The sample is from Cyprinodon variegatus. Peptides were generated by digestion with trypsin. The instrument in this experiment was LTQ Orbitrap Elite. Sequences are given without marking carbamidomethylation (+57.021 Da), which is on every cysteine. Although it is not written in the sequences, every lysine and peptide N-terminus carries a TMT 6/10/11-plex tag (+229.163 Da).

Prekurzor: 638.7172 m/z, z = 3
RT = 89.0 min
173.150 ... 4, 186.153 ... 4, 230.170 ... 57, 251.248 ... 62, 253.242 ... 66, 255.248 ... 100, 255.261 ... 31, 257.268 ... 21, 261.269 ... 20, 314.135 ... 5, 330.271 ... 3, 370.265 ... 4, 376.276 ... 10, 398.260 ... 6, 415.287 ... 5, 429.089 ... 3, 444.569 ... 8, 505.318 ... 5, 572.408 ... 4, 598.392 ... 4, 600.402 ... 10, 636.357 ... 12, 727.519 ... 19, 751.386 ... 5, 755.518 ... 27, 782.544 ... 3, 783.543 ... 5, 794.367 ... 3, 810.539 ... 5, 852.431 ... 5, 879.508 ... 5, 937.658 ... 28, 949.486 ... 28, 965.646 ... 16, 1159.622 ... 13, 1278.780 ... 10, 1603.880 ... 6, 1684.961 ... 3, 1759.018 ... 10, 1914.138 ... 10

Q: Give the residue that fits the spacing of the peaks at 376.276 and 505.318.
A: Between the peaks lies a gap of 129.042, matching glutamate (E), for which the residue mass is 129.043.

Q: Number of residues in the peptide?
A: Number of residues: 11.

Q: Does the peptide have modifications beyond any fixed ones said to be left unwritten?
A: No.

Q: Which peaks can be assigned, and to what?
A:
  230.170 cleaved tag
  314.135 int PTD
  370.265 a(2)
  376.276 y(1)
  398.260 b(2)
  505.318 y(2)
  636.357 y(3)
  727.519 a(3)
  751.386 y(4)
  755.518 b(3)
  852.431 y(5)
  937.658 a(5)
  949.486 y(6)
  965.646 b(5)
  1159.622 y(8)
  1278.780 b(8)
  1914.138 prec

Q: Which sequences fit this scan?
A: PAKPLPTDMEK (0.99)

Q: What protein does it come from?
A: UDP-glucuronosyltransferase (A0A3Q2D3L8), residues 283 to 293.

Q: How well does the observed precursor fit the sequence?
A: Compared with the calculated m/z (638.7161), the error amounts to +1.7 ppm.

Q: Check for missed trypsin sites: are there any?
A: No.